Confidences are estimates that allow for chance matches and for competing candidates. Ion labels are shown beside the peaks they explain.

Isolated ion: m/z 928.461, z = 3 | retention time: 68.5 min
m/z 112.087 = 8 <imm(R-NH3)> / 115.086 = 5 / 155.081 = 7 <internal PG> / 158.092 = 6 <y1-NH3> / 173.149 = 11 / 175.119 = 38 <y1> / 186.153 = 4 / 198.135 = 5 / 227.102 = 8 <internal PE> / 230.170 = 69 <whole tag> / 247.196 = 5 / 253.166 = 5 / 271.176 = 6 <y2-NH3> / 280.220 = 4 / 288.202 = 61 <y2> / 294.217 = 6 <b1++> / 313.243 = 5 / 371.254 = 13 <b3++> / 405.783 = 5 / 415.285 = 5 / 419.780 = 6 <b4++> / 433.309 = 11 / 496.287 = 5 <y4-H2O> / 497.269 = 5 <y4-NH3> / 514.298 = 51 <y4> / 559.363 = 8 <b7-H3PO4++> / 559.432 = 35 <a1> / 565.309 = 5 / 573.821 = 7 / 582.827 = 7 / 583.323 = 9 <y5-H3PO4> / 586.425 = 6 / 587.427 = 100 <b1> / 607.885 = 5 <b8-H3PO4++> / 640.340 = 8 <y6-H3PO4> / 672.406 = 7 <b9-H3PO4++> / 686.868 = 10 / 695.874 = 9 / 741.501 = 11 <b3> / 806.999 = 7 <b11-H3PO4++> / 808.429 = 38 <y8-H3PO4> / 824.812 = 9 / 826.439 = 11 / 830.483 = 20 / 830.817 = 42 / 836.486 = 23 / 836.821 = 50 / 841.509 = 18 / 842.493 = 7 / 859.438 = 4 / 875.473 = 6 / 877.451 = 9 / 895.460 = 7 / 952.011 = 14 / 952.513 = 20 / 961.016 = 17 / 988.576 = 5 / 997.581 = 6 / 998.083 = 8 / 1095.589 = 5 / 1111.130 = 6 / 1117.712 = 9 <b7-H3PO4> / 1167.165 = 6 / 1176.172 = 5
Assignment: [TMT6plex]-K[TMT6plex]PGPPLS[Phospho]PEIRS[Phospho]PAGS[Phospho]PELR
ID confidence: probable, 85%
Intensity explained: 56%
Cleavages seen: 6 of 19
Organism: Homo sapiens

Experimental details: organism=Homo sapiens. Digestion protease: trypsin. The peptides were measured on Q Exactive.